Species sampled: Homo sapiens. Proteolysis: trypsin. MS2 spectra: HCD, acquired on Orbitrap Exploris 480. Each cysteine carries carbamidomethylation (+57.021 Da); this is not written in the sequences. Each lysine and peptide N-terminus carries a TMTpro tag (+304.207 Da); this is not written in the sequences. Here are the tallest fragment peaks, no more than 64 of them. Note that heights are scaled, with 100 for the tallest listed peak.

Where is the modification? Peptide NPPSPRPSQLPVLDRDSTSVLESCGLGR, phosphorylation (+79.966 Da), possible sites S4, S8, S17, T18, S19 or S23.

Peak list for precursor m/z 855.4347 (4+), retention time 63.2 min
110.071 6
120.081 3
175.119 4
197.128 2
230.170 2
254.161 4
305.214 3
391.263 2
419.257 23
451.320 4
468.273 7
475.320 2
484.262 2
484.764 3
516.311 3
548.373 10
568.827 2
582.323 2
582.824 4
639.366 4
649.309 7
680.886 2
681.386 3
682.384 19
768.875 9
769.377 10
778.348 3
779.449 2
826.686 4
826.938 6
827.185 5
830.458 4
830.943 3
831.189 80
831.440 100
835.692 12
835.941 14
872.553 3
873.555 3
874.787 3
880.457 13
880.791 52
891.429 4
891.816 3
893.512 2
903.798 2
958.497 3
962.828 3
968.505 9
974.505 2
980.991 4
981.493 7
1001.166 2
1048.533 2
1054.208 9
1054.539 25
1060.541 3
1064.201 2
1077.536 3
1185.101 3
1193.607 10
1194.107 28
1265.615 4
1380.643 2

S4 accounts for y(24)+++ at 880.457 and y(22)++ at 1193.607, which S8 cannot do. The fragment evidence, y(14)++ at 768.875, y(24)+++ at 880.457 and y(22)++ at 1193.607, agrees with S4 but not with S17. S4, not T18, is consistent with y(14)++ at 768.875, y(24)+++ at 880.457 and y(22)++ at 1193.607. The modification is placed on S4, which gives NPPS[+79.9663]PRPSQLPVLDRDSTSVLESCGLGR.

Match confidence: very high, 99%
Ions assigned:
y(1)+ 175.12
cleaved tag 305.21
a(1)+ 391.26
b(1)+ 419.26
b(6)-H3PO4++ 468.27
b(2)+ 516.31
y(6)+ 649.31
b(10)-H3PO4++ 680.89
b(10)-H3PO4++ 13C 681.39
b(4)-H3PO4+ 682.38
y(14)++ 768.88
y(14)++ 13C 769.38
y(7)+ 778.35
precursor-H3PO4++++ 830.94
y(24)+++ 880.46
y(8)+ 891.43
y(18)++ 980.99
y(18)++ 13C 981.49
y(10)+ 1077.54
y(22)-NH3++ 1185.10
y(22)++ 1193.61
y(12)+ 1265.62
y(13)+ 1380.64